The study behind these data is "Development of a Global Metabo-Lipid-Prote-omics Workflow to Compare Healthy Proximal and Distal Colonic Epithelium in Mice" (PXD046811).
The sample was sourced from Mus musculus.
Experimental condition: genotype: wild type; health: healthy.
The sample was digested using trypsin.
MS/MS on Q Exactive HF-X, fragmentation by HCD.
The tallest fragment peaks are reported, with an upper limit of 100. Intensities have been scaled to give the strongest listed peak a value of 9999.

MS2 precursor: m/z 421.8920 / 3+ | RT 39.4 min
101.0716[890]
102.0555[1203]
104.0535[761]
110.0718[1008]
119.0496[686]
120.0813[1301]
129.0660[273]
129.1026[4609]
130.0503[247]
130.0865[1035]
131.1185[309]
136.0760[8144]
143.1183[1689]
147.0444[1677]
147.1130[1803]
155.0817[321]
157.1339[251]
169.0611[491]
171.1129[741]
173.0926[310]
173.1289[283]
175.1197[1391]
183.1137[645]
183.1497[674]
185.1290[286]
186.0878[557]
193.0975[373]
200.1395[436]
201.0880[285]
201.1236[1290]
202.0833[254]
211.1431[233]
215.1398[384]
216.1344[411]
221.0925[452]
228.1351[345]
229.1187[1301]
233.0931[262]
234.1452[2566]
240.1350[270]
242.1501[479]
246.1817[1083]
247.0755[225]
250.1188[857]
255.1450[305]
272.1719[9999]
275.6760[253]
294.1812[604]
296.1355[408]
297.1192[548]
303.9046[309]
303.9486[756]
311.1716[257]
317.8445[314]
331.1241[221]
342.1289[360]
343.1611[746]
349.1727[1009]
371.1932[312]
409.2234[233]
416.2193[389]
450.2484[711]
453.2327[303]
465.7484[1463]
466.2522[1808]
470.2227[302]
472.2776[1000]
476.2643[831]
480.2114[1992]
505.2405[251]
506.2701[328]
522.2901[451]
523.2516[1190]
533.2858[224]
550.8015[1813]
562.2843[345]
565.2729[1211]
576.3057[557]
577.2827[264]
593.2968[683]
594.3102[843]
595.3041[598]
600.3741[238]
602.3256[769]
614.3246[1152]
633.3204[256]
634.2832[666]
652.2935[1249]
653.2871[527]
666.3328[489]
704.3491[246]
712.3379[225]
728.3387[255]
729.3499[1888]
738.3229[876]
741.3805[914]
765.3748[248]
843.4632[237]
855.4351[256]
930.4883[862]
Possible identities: {"YGISNEKPEVK": 0.99}
Elemental formula: C56H90N14O19
Calculated monoisotopic mass: 1262.6507 Da
Backbone bonds with an ion: 8 of 10
Taxon: Mus musculus
Precursor neutral mass: 1262.654 Da
Interpreted peaks:
imm Y	136.0760
y1-H2O	129.1026
y10++	550.8015
y1	147.1130
y8++	465.7484
imm E	102.0555
y2	246.1817
y1-NH3	130.0865
y4	472.2776
y8	930.4883
b2	221.0925
y9++	522.2901
prec-NH3+++	416.2193
a2	193.0975
y5	600.3741
y7	843.4632
internal SNE	331.1241